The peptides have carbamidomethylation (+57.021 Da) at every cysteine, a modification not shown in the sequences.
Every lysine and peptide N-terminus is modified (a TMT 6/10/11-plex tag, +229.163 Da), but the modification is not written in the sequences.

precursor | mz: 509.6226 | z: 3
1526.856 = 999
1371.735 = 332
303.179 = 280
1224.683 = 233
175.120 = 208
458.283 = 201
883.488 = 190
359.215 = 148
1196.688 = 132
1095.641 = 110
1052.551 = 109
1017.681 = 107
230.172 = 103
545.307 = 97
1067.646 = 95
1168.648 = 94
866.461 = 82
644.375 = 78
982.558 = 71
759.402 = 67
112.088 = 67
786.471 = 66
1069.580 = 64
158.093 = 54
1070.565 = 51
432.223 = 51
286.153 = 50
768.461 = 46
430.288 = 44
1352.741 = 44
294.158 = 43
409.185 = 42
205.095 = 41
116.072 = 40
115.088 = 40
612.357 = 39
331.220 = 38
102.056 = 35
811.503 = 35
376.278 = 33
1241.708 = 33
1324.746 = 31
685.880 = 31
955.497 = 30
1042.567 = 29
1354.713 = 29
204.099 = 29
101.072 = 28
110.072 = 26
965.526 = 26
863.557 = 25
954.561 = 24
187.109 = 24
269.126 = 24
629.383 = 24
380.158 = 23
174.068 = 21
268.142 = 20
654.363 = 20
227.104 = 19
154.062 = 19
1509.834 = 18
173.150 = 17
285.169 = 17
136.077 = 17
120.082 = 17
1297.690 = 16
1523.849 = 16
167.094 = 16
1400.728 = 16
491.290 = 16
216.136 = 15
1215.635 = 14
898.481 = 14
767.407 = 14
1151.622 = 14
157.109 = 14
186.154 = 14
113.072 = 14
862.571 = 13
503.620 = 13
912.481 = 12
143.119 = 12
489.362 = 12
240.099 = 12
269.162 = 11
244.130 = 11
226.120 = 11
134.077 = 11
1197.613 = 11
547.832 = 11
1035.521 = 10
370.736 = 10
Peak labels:
* 175.120 = y1
* 303.179 = y2
* 432.223 = y3
* 545.307 = y4
* 644.375 = y5
* 759.402 = y6
* 1069.580 = y9
* 1168.648 = y10
* 359.215 = b1
* 458.283 = b2
* 612.357 = b4
* 768.461 = b5
* 883.488 = b6
* 982.558 = b7
* 1095.641 = b8
* 1224.683 = b9
* 1352.741 = b10
* 157.109 = y1-H2O
* 158.093 = y1-NH3
* 285.169 = y2-H2O
* 286.153 = y2-NH3
* 898.481 = y7-NH3
* 955.497 = y8-NH3
* 1052.551 = y9-NH3
* 1151.622 = y10-NH3
* 866.461 = b6-NH3
* 965.526 = b7-NH3
* 331.220 = a1
* 430.288 = a2
* 954.561 = a7
* 1067.646 = a8
* 1196.688 = a9
* 1324.746 = a10
* 503.620 = parent-H2O+++
* 1526.856 = parent
* 101.072 = imm. Q
* 102.056 = imm. E
* 112.088 = imm. R-NH3
* 230.172 = tag ion
Best candidate: EVPGRDVLEQR (0.99)
Chemical formula: C62[13C]4H112N19[15N]O21 | Monoisotopic mass: 1525.8415 Da | Explained intensity: 72% | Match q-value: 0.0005 | Protein: Pyridoxine/pyridoxamine 5'-phosphate oxidase (pdxH, Q0K7Z0) | Position in protein: 143-153 | Precursor neutral mass: 1525.846 Da

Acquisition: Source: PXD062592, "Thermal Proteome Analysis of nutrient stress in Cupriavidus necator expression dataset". Material from Cupriavidus necator H16 was analysed. The sample: strain: H16; material: cells. Proteins were cut into peptides with trypsin. The instrument was Q Exactive. Multiply charged fragments may be listed at their singly charged m/z, since the data were charge-deconvoluted.